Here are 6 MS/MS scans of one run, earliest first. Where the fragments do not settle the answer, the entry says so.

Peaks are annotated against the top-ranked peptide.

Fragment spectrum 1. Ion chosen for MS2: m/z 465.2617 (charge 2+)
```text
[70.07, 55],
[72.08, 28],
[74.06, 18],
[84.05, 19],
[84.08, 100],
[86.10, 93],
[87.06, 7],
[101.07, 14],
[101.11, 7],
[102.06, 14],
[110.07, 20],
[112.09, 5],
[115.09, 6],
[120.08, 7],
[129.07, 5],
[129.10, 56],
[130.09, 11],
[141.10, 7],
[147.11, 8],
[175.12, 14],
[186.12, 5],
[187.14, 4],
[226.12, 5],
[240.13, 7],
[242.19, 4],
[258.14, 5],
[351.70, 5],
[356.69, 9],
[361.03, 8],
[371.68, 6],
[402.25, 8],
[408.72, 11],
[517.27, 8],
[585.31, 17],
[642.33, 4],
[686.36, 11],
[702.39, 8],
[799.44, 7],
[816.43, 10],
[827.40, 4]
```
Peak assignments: 72.08 immonium V; 84.05 immonium Q-NH3; 86.10 immonium L/I; 87.06 immonium N; 101.07 immonium Q; 112.09 immonium R-NH3; 175.12 y1; 351.70 y5++; 402.25 y3; 408.72 y6++; 517.27 y4; 702.39 y5; 816.43 y6
Rank 1: INK[Carbamidomethyl]DQVR
Reliability: likely

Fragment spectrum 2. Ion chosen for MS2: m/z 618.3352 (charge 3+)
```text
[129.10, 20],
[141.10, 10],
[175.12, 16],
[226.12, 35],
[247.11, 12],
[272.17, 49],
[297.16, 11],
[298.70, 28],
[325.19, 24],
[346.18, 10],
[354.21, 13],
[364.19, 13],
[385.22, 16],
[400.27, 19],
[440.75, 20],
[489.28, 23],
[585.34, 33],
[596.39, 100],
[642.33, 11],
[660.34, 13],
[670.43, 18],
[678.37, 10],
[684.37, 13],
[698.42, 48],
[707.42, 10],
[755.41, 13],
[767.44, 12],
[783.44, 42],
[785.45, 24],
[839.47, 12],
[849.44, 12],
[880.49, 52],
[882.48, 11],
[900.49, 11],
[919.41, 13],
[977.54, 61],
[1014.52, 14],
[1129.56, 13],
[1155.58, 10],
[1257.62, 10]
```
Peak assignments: 175.12 y1; 226.12 internal QP; 272.17 y2; 298.70 y5++; 325.19 internal QPV; 354.21 y6-NH3++; 385.22 b3; 400.27 y3; 585.34 b5; 596.39 y5; 670.43 a6; 698.42 b6; 707.42 y6-NH3; 767.44 b7-H2O; 785.45 b7; 839.47 y7; 882.48 b8-NH3; 1014.52 b9; 1129.56 b10; 1155.58 y10; 1257.62 b11
Rank 1: RVEVTISNDN[Deamidated]QPVKPR
Reliability: probable
Could also be: RVEVTISNDNQ[Deamidated]PVKPR [unlikely]
Modified residues: deamidation on N10

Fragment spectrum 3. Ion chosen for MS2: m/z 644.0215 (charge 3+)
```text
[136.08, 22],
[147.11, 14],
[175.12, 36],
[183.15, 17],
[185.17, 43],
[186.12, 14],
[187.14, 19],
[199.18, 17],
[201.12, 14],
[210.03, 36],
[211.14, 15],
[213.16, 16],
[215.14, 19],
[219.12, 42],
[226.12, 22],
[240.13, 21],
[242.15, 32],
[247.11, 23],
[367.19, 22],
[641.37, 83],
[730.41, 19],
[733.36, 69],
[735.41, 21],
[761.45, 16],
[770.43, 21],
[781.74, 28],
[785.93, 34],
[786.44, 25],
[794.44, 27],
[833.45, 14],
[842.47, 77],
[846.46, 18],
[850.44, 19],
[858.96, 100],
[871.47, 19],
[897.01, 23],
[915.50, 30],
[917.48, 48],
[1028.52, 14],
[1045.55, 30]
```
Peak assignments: 175.12 y1; 185.17 a2; 213.16 b2; 367.19 y6++; 730.41 y12++; 733.36 y6; 785.93 y13-NH3++; 794.44 y13++; 850.44 y14-NH3++; 858.96 y14++; 915.50 y15++
Rank 1: VIEQTVREKLPEGFQR isolated at M+1
Reliability: probable
Modified residues: none

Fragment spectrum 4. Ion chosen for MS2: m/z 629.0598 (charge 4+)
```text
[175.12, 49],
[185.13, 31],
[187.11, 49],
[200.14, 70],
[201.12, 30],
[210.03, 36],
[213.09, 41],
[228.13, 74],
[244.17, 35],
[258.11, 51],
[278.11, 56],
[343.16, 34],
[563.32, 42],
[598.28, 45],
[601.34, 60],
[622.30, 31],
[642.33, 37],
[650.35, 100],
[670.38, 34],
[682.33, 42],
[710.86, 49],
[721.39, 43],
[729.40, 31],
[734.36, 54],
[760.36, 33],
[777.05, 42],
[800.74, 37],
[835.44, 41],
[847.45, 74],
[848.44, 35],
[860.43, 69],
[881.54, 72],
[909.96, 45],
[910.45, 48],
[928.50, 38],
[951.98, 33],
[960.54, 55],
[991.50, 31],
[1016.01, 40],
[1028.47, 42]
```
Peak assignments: 175.12 y1; 563.32 y5; 642.33 b11++; 650.35 y6; 710.86 b12++; 721.39 y7; 734.36 b6; 835.44 y8; 847.45 b7; 960.54 b8
Rank 1: AMDRIFILHADHEQNASTSTVR isolated at M+1
Reliability: possible
Could also be: AMDRIFILHADHEQ[Deamidated]NASTSTVR [unlikely]; AMDRIFILHADHEQN[Deamidated]ASTSTVR [unlikely]

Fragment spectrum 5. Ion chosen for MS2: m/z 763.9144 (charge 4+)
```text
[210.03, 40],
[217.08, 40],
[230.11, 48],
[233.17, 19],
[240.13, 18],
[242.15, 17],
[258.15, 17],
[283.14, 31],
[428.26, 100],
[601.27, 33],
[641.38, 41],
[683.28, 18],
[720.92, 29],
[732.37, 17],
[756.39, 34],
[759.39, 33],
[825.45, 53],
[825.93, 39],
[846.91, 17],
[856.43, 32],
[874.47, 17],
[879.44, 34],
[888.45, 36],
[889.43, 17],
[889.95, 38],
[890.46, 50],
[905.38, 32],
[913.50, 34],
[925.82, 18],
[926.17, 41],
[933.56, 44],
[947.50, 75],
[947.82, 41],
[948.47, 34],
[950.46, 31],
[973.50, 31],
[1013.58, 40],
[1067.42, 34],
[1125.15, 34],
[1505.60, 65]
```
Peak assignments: 428.26 y4; 641.38 y6; 846.91 b15-H2O++; 1013.58 y10
Rank 1: LVPNNRDISM[Oxidation]QELSPTKVTGTLNVPVGR isolated at M+1
Reliability: possible

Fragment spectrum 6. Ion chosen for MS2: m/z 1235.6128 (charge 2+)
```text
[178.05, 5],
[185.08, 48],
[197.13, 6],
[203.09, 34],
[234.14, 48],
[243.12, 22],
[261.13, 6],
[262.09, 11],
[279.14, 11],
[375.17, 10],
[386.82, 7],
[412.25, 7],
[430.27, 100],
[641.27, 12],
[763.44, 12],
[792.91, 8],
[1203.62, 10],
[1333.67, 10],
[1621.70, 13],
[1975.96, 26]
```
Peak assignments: 197.13 internal PV; 234.14 y2; 262.09 b2; 375.17 b3; 412.25 y4-H2O; 430.27 y4; 641.27 b5; 763.44 y7
Rank 1: M[Oxidation]NLHEYQGKQLFAEYGLPVSK isolated at M+2
Reliability: possible
Could also be: M[Oxidation]NLHEYQGKQ[Deamidated]LFAEYGLPVSK isolated at M+1 [unlikely]; M[Oxidation]NLHEYQ[Deamidated]GKQLFAEYGLPVSK isolated at M+1 [unlikely]

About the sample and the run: Proteolysis: trypsin. Instrument = Q Exactive HF; fragmentation = HCD.